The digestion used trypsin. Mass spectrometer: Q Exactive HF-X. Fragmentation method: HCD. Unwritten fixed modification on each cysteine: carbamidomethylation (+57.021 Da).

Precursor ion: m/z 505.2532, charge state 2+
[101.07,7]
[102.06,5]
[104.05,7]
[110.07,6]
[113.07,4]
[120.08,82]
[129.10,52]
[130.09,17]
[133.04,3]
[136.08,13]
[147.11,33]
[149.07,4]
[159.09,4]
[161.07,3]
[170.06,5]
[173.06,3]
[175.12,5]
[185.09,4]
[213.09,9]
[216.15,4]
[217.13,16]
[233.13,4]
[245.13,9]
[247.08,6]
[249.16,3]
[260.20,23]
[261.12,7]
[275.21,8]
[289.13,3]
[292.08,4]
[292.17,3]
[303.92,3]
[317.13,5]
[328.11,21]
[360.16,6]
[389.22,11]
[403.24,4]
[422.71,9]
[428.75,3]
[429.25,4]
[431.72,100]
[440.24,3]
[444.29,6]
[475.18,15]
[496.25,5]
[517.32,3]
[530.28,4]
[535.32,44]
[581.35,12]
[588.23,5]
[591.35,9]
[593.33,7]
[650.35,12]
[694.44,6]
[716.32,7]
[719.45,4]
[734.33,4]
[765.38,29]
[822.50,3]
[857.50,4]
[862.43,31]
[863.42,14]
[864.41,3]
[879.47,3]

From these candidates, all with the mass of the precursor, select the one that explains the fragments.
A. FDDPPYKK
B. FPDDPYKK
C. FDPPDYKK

B, namely FPDDPYKK.

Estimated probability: 99%
Peak labels:
F immonium 120.08
y(1)-H2O 129.10
y(1)-NH3 130.09
Y immonium 136.08
y(1) 147.11
int(PD-CO) 185.09
int(PD) 213.09
a(2) 217.13
int(PY-CO) 233.13
b(2) 245.13
int(PY) 261.12
y(2) 275.21
int(YK) 292.17
int(PDD) 328.11
b(3) 360.16
int(PYK) 389.22
y(7)-H2O++ 422.71
y(7)++ 431.72
b(4) 475.18
prec-H2O++ 496.25
y(4)-H2O 517.32
y(4) 535.32
int(PDDPY) 588.23
y(5) 650.35
int(PDDPYK) 716.32
y(6) 765.38
y(7) 862.43